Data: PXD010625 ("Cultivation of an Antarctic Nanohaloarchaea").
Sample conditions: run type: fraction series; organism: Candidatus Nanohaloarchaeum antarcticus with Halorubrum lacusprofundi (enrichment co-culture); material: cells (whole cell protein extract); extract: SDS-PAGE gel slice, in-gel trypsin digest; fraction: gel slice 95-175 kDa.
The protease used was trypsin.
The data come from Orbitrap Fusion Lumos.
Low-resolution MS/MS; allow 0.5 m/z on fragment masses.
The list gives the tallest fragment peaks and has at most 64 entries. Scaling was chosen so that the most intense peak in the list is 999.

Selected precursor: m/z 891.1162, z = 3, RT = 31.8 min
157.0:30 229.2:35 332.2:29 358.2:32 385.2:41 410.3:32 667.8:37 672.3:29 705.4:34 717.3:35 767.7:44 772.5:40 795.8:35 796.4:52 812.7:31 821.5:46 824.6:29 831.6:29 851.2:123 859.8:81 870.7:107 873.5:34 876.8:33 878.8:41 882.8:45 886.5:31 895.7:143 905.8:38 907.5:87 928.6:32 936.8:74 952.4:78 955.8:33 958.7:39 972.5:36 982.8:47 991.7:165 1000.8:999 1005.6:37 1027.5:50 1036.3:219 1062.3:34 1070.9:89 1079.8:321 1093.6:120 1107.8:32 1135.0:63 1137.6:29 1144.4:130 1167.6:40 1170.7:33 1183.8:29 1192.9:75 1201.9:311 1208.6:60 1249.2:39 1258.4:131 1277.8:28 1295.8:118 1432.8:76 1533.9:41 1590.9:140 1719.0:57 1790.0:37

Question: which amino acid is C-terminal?
Lysine, i.e. K.

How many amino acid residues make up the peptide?
26 residues.

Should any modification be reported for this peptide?
None.

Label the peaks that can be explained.
907.5 = y8, 1107.8 = y10, 1533.9 = y14, 767.7 = y14²⁺, 1590.9 = y15, 1719.0 = y16, 859.8 = y16²⁺, 1790.0 = y17, 895.7 = y17²⁺, 952.4 = y18²⁺, 1000.8 = y19²⁺, 1036.3 = y20²⁺, 1079.8 = y21²⁺, 1144.4 = y22²⁺, 1201.9 = y23²⁺, 1258.4 = y24²⁺, 157.0 = b2, 385.2 = b4, 672.3 = b7, 358.2 = y4-H2O, 851.2 = y16-H2O²⁺, 886.5 = y17-H2O²⁺, 991.7 = y19-H2O²⁺, 1070.9 = y21-H2O²⁺, 1249.2 = y24-H2O²⁺, 1208.6 = b13-NH3

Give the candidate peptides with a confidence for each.
GVLDESAPLAQGSHSDSILYRVDGGK
Reliability: high, 99%

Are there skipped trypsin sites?
1 in total, after R21.

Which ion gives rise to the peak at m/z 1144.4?
The identity of the m/z 1144.4 peak is y22²⁺: the last 22 residues (ESAPLAQGSHSDSILYRVDGGK), charge 2+.

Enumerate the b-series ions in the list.
b2, b4 and b7.

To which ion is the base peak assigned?
The ion y19²⁺ gives the peak at m/z 1000.8; it corresponds to the last 19 residues (PLAQGSHSDSILYRVDGGK), charge 2+.